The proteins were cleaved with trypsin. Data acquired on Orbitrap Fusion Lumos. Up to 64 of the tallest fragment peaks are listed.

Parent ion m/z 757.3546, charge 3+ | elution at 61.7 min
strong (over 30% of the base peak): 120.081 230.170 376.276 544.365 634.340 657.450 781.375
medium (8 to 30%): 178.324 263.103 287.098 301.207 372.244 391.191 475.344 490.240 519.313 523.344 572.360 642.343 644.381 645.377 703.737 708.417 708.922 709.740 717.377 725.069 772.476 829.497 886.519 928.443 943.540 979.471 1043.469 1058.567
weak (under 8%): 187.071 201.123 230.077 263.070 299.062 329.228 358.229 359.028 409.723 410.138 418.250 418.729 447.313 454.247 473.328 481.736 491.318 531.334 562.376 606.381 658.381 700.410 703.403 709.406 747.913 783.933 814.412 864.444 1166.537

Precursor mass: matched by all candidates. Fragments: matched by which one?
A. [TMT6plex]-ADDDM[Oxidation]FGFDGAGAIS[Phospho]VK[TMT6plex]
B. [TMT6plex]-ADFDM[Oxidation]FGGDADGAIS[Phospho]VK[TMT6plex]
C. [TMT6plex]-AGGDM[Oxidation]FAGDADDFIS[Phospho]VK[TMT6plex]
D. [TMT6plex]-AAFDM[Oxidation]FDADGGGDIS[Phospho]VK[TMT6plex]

(D)

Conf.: almost certain, 99%
Peak labels: imm(F) = 120.081 | internal DA = 187.071 | internal DGG = 230.077 | intact tag = 230.170 | internal DM[Oxidation] = 263.070 | internal FD = 263.103 | internal DGGG = 287.098 | b1 = 301.207 | y4-H3PO4^2 = 329.228 | b2 = 372.244 | y1 = 376.276 | internal FDM[Oxidation] = 410.138 | y2 = 475.344 | a3 = 491.318 | b3 = 519.313 | y3-H3PO4 = 544.365 | b4 = 634.340 | y3 = 642.343 | y4-H3PO4 = 657.450 | b5-CH4SO = 717.377 | y5-H3PO4 = 772.476 | b5 = 781.375 | y6-H3PO4 = 829.497 | b6-CH4SO = 864.444 | y7-H3PO4 = 886.519 | b6 = 928.443 | y8-H3PO4 = 943.540 | b7-CH4SO = 979.471 | b7 = 1043.469 | y9-H3PO4 = 1058.567